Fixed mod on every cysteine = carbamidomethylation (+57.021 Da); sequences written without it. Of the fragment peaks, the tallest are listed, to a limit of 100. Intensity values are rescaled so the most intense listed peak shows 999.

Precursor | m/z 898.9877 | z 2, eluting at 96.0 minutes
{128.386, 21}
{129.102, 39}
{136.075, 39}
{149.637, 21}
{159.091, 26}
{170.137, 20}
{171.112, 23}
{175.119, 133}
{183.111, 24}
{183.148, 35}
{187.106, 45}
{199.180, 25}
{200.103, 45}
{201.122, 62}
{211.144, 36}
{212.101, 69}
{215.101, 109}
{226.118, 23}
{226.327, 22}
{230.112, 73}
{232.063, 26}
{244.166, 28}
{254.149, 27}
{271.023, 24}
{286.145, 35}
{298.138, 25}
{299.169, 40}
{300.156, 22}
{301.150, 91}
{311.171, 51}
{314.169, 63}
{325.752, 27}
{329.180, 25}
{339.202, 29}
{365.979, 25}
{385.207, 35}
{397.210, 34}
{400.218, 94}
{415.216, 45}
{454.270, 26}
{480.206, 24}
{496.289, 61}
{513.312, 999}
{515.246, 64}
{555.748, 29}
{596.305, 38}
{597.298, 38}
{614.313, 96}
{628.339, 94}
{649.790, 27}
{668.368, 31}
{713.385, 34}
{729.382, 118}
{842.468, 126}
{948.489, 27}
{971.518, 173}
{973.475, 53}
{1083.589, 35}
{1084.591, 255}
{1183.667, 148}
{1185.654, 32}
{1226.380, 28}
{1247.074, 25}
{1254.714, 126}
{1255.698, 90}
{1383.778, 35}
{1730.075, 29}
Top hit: VDVTQAVLEITDPIQR
Assignment confidence: confident, 99%
Modifications: none
Monoisotopic mass: 1795.9680 Da
Precursor mass error: -4.0 ppm
Matched intensity: 76%
Bonds covered: 12 of 15
From protein: Lon protease (lon, A0A0K2GGH6)
Taxon: Nitrospira moscoviensis
Fragment matches: 171.112 -> AV internal, 175.119 -> y1, 183.111 -> VT-H2O internal, 183.148 -> PI-CO internal, 187.106 -> a2, 200.103 -> QA internal, 201.122 -> VT internal, 211.144 -> PI internal, 212.101 -> TQ-H2O internal, 215.101 -> b2, 230.112 -> TQ internal, 299.169 -> QAV internal, 301.150 -> TQA internal, 311.171 -> VTQ-H2O internal, 314.169 -> b3, 329.180 -> VTQ internal, 339.202 -> PIQ internal, 397.210 -> b4-H2O, 400.218 -> VTQA internal, 415.216 -> b4, 496.289 -> y4-NH3, 513.312 -> y4, 596.305 -> b6-H2O, 597.298 -> b6-NH3, 614.313 -> b6, 628.339 -> y5, 713.385 -> b7, 729.382 -> y6, 842.468 -> y7, 971.518 -> y8, 1084.591 -> y9, 1183.667 -> y10, 1254.714 -> y11

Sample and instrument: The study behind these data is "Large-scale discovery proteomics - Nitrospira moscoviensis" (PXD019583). The sample is from Nitrospira moscoviensis. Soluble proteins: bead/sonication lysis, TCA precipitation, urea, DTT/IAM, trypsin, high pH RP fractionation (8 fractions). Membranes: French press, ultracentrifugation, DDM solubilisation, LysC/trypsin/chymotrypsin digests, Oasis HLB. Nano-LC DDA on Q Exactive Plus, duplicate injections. Experimental condition: run type: fraction series; strain: M-1; genome: NZ_CP011801.1; material: cells; medium: NOB mineral salts medium with nitrite; setting: membrane bioreactor, steady state; extract: soluble protein fraction, high pH reversed-phase fractionated; fraction: high pH fraction 8. The proteins underwent trypsin digestion.